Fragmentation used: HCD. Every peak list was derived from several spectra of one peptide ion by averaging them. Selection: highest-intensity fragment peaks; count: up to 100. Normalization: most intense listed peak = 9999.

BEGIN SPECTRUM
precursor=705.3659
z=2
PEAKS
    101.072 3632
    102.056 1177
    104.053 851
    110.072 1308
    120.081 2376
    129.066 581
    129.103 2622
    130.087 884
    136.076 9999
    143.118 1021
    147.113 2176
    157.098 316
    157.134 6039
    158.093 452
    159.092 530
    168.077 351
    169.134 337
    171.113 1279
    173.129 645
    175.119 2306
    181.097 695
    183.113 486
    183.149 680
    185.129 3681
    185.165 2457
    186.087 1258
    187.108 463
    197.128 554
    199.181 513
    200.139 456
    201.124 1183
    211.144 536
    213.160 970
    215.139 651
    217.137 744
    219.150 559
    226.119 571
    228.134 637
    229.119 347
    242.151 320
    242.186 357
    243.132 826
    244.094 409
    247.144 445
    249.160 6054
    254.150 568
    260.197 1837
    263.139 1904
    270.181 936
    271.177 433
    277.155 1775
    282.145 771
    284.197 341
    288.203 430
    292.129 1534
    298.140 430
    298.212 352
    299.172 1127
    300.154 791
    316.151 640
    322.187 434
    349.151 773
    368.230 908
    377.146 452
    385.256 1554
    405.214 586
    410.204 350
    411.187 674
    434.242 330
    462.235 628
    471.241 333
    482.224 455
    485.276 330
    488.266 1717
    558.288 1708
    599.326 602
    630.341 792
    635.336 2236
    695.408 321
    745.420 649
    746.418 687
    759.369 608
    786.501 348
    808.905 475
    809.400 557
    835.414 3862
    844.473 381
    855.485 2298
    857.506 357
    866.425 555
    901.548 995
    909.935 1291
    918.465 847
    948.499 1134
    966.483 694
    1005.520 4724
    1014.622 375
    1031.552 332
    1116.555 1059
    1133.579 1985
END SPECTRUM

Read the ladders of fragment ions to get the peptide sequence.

Precursor (2+) at m/z 705.3659: neutral mass 1408.717 Da.

y ions read from the C-terminal end; the starting point is water plus a proton (19.018):
y1 175.119: +156.101 = R
y2 288.203: +113.084 = L/I
y3 385.256: +97.053 = P
y4 488.266: +103.010 = C
y5 635.336: +147.070 = F
y7 835.414: +200.078 = a gap that could be A + E, or C + P
y8 948.499: +113.085 = L/I
y9 1005.520: +57.021 = G
y10 1133.579: +128.059 = Q
Whole peptide (MH+) minus the last y ion: 276.15 = a gap that could be L/I + Y

With a proton (1.007) as the starting point, the b ladder from the N-terminus reads:
b2 277.155: +276.148 = a gap that could be L/I + Y
b3 405.214: +128.059 = Q
b4 462.235: +57.021 = G

Result: [276.148]QGL[200.078]FCPLR, incomplete where a mass is shown. L stands for leucine or isoleucine, which have the same mass.

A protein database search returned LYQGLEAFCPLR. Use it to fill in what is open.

The gap of 276.148 is LY, calculated 276.147.
The gap of 200.078 is EA, calculated 200.080.
Calculated mass 1408.717 Da; observed 1408.717 Da.

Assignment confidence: almost certain, 99%
Explained peaks:
| m/z | ion |
|---|---|
| 175.119 | y1 |
| 288.203 | y2 |
| 385.256 | y3 |
| 488.266 | y4 |
| 635.336 | y5 |
| 835.414 | y7 |
| 948.499 | y8 |
| 1005.520 | y9 |
| 1133.579 | y10 |
| 277.155 | b2 |
| 405.214 | b3 |
| 462.235 | b4 |
| 158.093 | y1-17 |
| 271.177 | y2-17 |
| 368.230 | y3-17 |
| 471.241 | y4-17 |
| 1116.555 | y10-17 |
| 558.288 | b5-17 |
| 249.160 | a2 |
| 434.242 | a4 |
| 282.145 | GLE-18 internal |
| 299.172 | QGL internal |
| 300.154 | GLE internal |
| 349.151 | YQG internal |
| 101.072 | imm(Q) |
| 102.056 | imm(E) |
| 120.081 | imm(F) |
| 136.076 | imm(Y) |